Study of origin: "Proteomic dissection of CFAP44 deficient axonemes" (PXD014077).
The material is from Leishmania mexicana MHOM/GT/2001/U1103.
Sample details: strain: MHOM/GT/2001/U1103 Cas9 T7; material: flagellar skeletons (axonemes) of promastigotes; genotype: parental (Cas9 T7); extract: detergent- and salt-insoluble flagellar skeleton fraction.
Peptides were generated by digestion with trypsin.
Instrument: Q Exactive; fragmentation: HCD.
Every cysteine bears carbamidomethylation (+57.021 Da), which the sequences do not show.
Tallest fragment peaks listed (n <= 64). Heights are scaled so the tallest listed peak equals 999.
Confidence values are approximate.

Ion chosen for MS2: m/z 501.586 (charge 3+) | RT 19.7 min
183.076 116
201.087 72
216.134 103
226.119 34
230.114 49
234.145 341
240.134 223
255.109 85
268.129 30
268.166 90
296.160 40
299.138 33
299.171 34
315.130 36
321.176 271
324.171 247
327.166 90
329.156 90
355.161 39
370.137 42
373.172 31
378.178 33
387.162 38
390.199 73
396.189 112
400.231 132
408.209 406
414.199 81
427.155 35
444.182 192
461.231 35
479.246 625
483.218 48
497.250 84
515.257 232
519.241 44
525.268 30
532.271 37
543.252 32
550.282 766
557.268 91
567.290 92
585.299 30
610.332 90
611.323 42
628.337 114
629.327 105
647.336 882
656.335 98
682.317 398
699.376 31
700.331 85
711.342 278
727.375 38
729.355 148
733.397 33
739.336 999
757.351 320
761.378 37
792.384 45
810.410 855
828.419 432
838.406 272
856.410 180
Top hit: EAIDRDGVPAASSSK (99%)
Theoretical neutral mass: 1501.7372 Da | Intensity explained: 73% | Bond coverage: 10 of 14 | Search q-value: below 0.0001 | Protein match: Uncharacterized protein (LMXM_36_2550, E9AT32) | Taxon: Leishmania mexicana | Precursor neutral mass: 1501.736 Da | Order taken from the database: E1-A2, I3-R5, S14-K15
Ion assignments: 234.15 y_2 | 321.18 y_3 | 408.21 y_4 | 479.25 y_5 | 550.28 y_6 | 647.34 y_7 | 324.17 y_7(2+) | 201.09 b_2 | 585.30 b_5 | 700.33 b_6 | 757.35 b_7 | 856.41 b_8 | 216.13 y_2-H2O | 390.20 y_4-H2O | 461.23 y_5-H2O | 532.27 y_6-H2O | 629.33 y_7-H2O | 183.08 b_2-H2O | 296.16 b_3-H2O | 567.29 b_5-H2O | 682.32 b_6-H2O | 739.34 b_7-H2O | 838.41 b_8-H2O | 729.36 a_7 | 828.42 a_8 | 230.11 internal AAS | 240.13 internal PAA | 268.17 internal VPA | 327.17 internal PAAS | 329.16 internal RDG | 387.16 internal DRD | 414.20 internal PAASS | 444.18 internal DRDG